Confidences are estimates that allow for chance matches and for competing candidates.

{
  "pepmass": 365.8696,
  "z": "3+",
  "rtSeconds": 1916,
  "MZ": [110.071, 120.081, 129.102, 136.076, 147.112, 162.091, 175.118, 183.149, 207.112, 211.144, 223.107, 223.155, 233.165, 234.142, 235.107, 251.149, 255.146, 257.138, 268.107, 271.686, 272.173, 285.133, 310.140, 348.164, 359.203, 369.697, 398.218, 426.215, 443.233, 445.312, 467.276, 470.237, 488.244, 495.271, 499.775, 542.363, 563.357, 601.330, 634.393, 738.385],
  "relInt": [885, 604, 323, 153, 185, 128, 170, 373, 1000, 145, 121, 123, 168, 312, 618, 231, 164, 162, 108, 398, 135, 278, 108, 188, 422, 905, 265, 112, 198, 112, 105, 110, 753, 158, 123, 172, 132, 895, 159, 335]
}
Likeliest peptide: PLFHLESPR
Reliability: 0.99
Alternative assignments: none found
Modified residues: none
Elemental formula: C51H78N14O13
Precursor error: -0.3 ppm
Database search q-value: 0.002
Neutral mass: 1094.587 Da
Assigned peaks:
175.12	y1
272.17	y2
359.20	y3
488.24	y4
601.33	y5
738.39	y6
369.70	y6(2+)
443.23	y7(2+)
499.78	y8(2+)
211.14	b2
495.27	b4
255.15	y2-17
470.24	y4-18
183.15	a2
467.28	a4
223.16	HL-28 internal
251.15	HL internal
257.14	FH-28 internal
285.13	FH internal
398.22	LFH internal
110.07	immonium H
120.08	immonium F

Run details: Instrument: Orbitrap Fusion ETD, HCD. Origin: chemical peptide synthesis.